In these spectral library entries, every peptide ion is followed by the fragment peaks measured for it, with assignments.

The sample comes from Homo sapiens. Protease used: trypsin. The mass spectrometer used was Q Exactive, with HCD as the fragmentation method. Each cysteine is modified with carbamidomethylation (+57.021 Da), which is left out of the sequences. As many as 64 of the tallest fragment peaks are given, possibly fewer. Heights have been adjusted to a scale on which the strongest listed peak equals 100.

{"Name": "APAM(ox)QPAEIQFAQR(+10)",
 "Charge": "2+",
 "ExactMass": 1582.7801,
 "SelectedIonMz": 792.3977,
 "peaks": {"1069.564": [100.0, "y9"], "474.230": 50.0, "169.097": [30.4, "b2"], "141.102": [24.7, "a2"], "120.081": [17.3, "imm(F)"], "240.134": [16.1, "b3"], "185.127": [16.1, "y1"], "404.195": 15.7, "772.433": [15.6, "y6"], "1197.618": [15.2, "y10"], "175.119": 15.1, "137.116": 14.6, "183.149": 14.3, "387.169": [14.2, "b4"], "316.133": [13.6, "int PAM(ox)"], "444.190": [10.9, "int PAM(ox)Q"], "515.227": [10.8, "b5"], "211.144": 9.8, "323.170": [9.7, "b4-64"], "451.229": [9.5, "b5-64"], "1004.384": 9.5, "222.123": [9.2, "b3-18"], "659.348": [8.9, "y5"], "276.101": [8.9, "int M(ox)Q"], "972.516": [8.5, "y8"], "1180.596": [8.4, "y10-17"], "1065.445": 8.4, "244.093": 8.1, "384.223": [7.9, "y3"], "1068.567": 7.8, "101.071": [7.5, "imm(Q)"], "165.069": 7.5, "531.294": [7.3, "y4"], "215.139": 7.3, "761.288": 7.0, "260.105": 7.0, "187.143": 6.7, "294.180": 6.5, "167.081": 6.5, "646.278": 6.4, "252.133": 6.3, "1325.599": 6.0, "219.079": [5.8, "int AM(ox)"], "1178.536": 5.7, "1351.700": [5.7, "y12-64"], "333.155": 5.6, "964.395": 5.5, "836.335": 5.5, "901.468": [5.3, "y7"], "484.237": 5.2, "1181.583": 5.2, "590.309": [5.2, "y10-18^2"], "1280.648": 5.2, "290.145": 5.1, "288.118": 5.1, "110.071": 5.0, "186.124": 5.0, "340.196": 5.0, "407.173": 4.9, "1352.677": 4.8, "184.108": 4.8, "889.361": 4.7, "129.102": 4.7, "212.103": 4.7}}
How sure: 99%

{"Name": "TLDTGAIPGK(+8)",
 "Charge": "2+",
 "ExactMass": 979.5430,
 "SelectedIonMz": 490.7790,
 "peaks": {"187.144": [100.0, "a2"], "309.200": [88.6, "y3"], "197.128": [29.0, "b2-18"], "345.139": [17.5, "int DTGA"], "215.138": [13.6, "b2"], "310.209": 13.4, "129.102": 13.0, "212.148": [12.5, "y2"], "147.113": 12.1, "101.071": 11.4, "591.273": 11.0, "282.217": 10.3, "364.669": 10.2, "130.086": 9.9, "155.127": [9.6, "y1"], "102.055": 8.6, "110.071": 8.3, "120.081": 8.3, "766.417": [8.2, "y8"], "137.116": [7.7, "y1-18"], "274.102": [7.0, "int DTG"], "305.181": 6.3, "143.118": 5.7, "457.280": 5.7, "413.194": 5.4, "429.286": 5.1, "308.199": 5.0, "217.081": [5.0, "int DT"], "230.113": [4.8, "int TGA"], "235.118": 4.6, "651.388": [4.5, "y7"], "256.092": [4.3, "int DTG-18"], "291.191": [4.3, "y3-18"], "728.331": 4.0, "422.285": [3.9, "y4"], "142.122": 3.9, "550.342": [3.7, "y6"], "136.075": 3.7, "327.129": 3.6, "330.165": [3.5, "b3"], "558.327": 3.5, "155.081": [3.2, "int PG"], "218.149": 3.2, "137.103": 3.2, "458.224": 3.1, "369.660": 2.9, "199.071": [2.9, "int DT-18"], "315.107": 2.9, "169.133": 2.8, "233.164": 2.7, "166.061": 2.5, "194.138": [2.5, "y2-18"], "540.316": 2.5, "412.226": 2.4, "201.123": [2.3, "int LD-28"], "672.368": 2.3, "207.125": 2.3, "404.191": 2.2, "173.092": 2.2, "424.157": 2.1, "183.149": 2.1, "317.144": 2.1, "229.117": [2.1, "int LD"], "230.076": 1.9}}
How sure: 99%

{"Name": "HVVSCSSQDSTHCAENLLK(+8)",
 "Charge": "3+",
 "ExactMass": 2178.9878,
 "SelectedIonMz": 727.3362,
 "peaks": {"209.139": [100.0, "a2"], "110.071": [89.5, "imm(H)"], "237.134": [75.1, "b2"], "157.097": 40.6, "155.127": [31.7, "y1"], "185.092": 24.3, "318.192": [23.7, "b3-18"], "137.116": [21.1, "y1-18"], "635.326": 21.0, "634.824": 20.6, "137.103": 19.8, "1268.642": 19.7, "268.211": [17.0, "y2"], "164.118": 15.0, "900.355": [12.4, "b16^2"], "336.202": [11.6, "b3"], "1171.595": 11.5, "855.447": [11.1, "y7"], "972.435": [10.7, "y17^2"], "138.066": 9.7, "992.504": [8.1, "y8"], "695.415": [6.9, "y6"], "843.331": [6.2, "b15^2"], "495.337": [6.1, "y4"], "1180.584": [5.8, "y10"], "922.901": [5.7, "y16^2"], "248.069": [5.3, "int SC"], "683.352": 5.2, "133.043": [5.1, "imm(C(cam))"], "1295.600": [5.1, "y11"], "586.301": 5.0, "244.092": [4.8, "int QD"], "329.128": 4.7, "171.149": [4.7, "int VV-28"], "282.144": 4.5, "101.071": [3.8, "imm(Q)"], "192.113": 3.8, "1000.405": [3.8, "b9"], "105.066": 3.8, "496.757": [3.7, "y8^2"], "956.885": 3.6, "381.295": [3.6, "y3"], "264.134": 3.6, "1093.552": [3.2, "y9"], "799.369": [3.2, "y14^2"], "199.143": [3.2, "int VV"], "624.380": [3.2, "y5"], "616.338": 3.0, "423.233": [3.0, "b4"], "832.415": 3.0, "670.294": [3.0, "b6"], "945.501": 2.9, "1074.545": 2.8, "126.055": 2.8, "879.380": [2.8, "y15^2"], "583.262": [2.7, "b5"], "914.387": [2.7, "y16-17^2"], "1563.571": 2.7, "335.100": [2.6, "int SCS"], "755.857": [2.6, "y13^2"], "195.112": 2.4, "227.102": 2.4, "778.806": [2.4, "b14^2"], "612.216": 2.4}}
How sure: 99%

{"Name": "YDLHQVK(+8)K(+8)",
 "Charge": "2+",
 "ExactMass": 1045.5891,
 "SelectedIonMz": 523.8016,
 "peaks": {"137.116": [100.0, "y1-18"], "136.076": [95.1, "imm(Y)"], "110.072": [52.5, "imm(H)"], "137.103": 40.4, "187.108": 38.0, "155.127": [33.6, "y1"], "384.755": [29.3, "y6^2"], "419.994": 29.3, "279.098": [26.4, "b2"], "655.423": [23.7, "y5"], "359.028": 22.7, "212.148": 21.6, "266.124": [20.4, "int HQ"], "251.103": [19.1, "a2"], "657.296": [17.9, "b5"], "251.150": [17.3, "int LH"], "379.208": [16.9, "int LHQ"], "328.214": [16.6, "y5^2"], "518.364": [16.3, "y4"], "233.092": 15.0, "291.234": [13.6, "y2"], "494.231": [13.0, "int DLHQ"], "529.238": [12.8, "b4"], "420.992": 12.7, "546.264": 8.1, "501.243": [7.9, "a4"], "213.159": 7.9, "167.056": 7.5, "401.985": 7.0, "768.509": [6.8, "y6"], "442.270": [6.6, "y7^2"], "319.209": 6.1, "593.301": 5.9, "185.165": 5.8, "365.191": [5.8, "int HQV"], "883.527": [5.8, "y7"], "500.348": [5.7, "y4-18"], "347.184": 5.6, "311.216": 5.6, "129.102": 5.5, "236.184": [5.4, "int VK(+8)"], "418.994": 5.4, "478.278": [4.8, "int LHQV"], "119.049": 4.8, "501.337": [4.6, "y4-17"], "201.124": 4.4, "234.124": 4.3, "390.304": [4.2, "y3"], "301.062": 4.1, "105.491": 4.1, "327.714": 4.1, "156.659": 3.6}}
How sure: 99%